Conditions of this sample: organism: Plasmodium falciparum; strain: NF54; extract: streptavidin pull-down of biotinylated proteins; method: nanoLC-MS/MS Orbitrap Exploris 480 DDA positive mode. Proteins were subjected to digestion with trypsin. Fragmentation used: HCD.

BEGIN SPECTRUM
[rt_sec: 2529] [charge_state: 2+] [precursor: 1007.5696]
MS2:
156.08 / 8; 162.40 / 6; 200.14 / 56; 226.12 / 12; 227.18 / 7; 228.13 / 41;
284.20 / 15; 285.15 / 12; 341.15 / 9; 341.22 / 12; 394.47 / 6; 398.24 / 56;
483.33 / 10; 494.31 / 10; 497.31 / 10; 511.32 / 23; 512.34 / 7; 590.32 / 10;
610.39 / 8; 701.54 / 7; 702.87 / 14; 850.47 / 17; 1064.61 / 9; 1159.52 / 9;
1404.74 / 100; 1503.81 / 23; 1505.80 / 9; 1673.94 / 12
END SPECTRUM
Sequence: NIIGIVPQDTILFNESIK (prob. 90%)
Modified residues: none
Monoisotopic mass: 2013.1146 Da
Precursor error: +5.0 ppm
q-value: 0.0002
Order not fixed by the main ion series: N1-I2, P7-D9, T10-I11, L12-F13, N14-K18
Peak identities: a2 = 200.14 | PQ internal = 226.12 | II internal = 227.18 | b2 = 228.13 | IIG internal = 284.20 | PQD internal = 341.15 | b3 = 341.22 | b4 = 398.24 | a5 = 483.33 | b5-NH3 = 494.31 | b5 = 511.32 | y5 = 590.32 | b6 = 610.39 | y12^2 = 702.87 | y7 = 850.47 | y9 = 1064.61 | y12 = 1404.74 | y13 = 1503.81